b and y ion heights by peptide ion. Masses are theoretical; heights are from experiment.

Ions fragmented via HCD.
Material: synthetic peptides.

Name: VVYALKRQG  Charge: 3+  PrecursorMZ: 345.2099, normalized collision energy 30
199.14 ; intensité 6 [b2] | 244.65 ; intensité 4 [y4(2+)] | 301.19 ; intensité 24 [y5(2+)] | 336.71 ; intensité 44 [y6(2+)] | 360.20 ; intensité 20 [y3] |
418.24 ; intensité 62 [y7(2+)] | 467.78 ; intensité 18 [y8(2+)] | 488.29 ; intensité 55 [y4] | 601.38 ; intensité 70 [y5] | 672.42 ; intensité 100 [y6] |
674.42 ; intensité 5 [b6] | 835.48 ; intensité 19 [y7]

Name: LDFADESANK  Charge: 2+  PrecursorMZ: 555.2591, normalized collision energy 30
147.11 ; intensité 6 [y1] | 229.12 ; intensité 70 [b2] | 261.16 ; intensité 18 [y2] | 332.19 ; intensité 11 [y3] | 376.19 ; intensité 18 [b3] |
419.22 ; intensité 27 [y4] | 441.20 ; intensité 16 [y8(2+)] | 447.22 ; intensité 3 [b4] | 548.27 ; intensité 26 [y5] | 562.25 ; intensité 2 [b5] |
663.29 ; intensité 85 [y6] | 691.29 ; intensité 1 [b6] | 734.33 ; intensité 82 [y7] | 881.40 ; intensité 100 [y8] | 996.43 ; intensité 57 [y9]

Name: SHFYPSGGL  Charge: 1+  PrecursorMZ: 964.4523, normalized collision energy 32
132.10 ; intensité 1 [y1] | 225.10 ; intensité 52 [b2] | 333.18 ; intensité 4 [y4] | 372.17 ; intensité 100 [b3] | 430.23 ; intensité 28 [y5] |
535.23 ; intensité 13 [b4] | 593.29 ; intensité 15 [y6]

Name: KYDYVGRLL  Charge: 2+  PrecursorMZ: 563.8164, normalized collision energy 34
132.10 ; intensité 18 [y1] | 245.19 ; intensité 5 [y2] | 292.17 ; intensité 10 [b2] | 401.29 ; intensité 3 [y3] | 407.19 ; intensité 13 [b3] |
441.73 ; intensité 8 [b7(2+)] | 458.31 ; intensité 28 [y4] | 498.27 ; intensité 5 [b8(2+)] | 557.38 ; intensité 28 [y5] | 570.26 ; intensité 3 [b4] |
669.32 ; intensité 5 [b5] | 720.44 ; intensité 64 [y6] | 835.47 ; intensité 100 [y7] | 998.53 ; intensité 82 [y8]

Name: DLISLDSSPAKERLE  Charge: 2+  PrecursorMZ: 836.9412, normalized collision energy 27
229.12 ; intensité 80 [b2] | 342.20 ; intensité 47 [b3] | 417.25 ; intensité 13 [y3] | 429.23 ; intensité 47 [b4] | 508.77 ; intensité 13 [y9(2+)] |
546.29 ; intensité 20 [y4] | 566.29 ; intensité 13 [y10(2+)] | 622.83 ; intensité 27 [y11(2+)] | 657.35 ; intensité 20 [b6] | 666.34 ; intensité 100 [y12(2+)] |
674.38 ; intensité 7 [y5] | 706.87 ; intensité 20 [b13(2+)] | 722.89 ; intensité 80 [y13(2+)] | 763.41 ; intensité 13 [b14(2+)] | 779.43 ; intensité 27 [y14(2+)] |
842.47 ; intensité 87 [y7] | 929.51 ; intensité 33 [y8] | 1016.54 ; intensité 67 [y9] | 1131.56 ; intensité 80 [y10] | 1244.65 ; intensité 27 [y11] |
1331.68 ; intensité 53 [y12]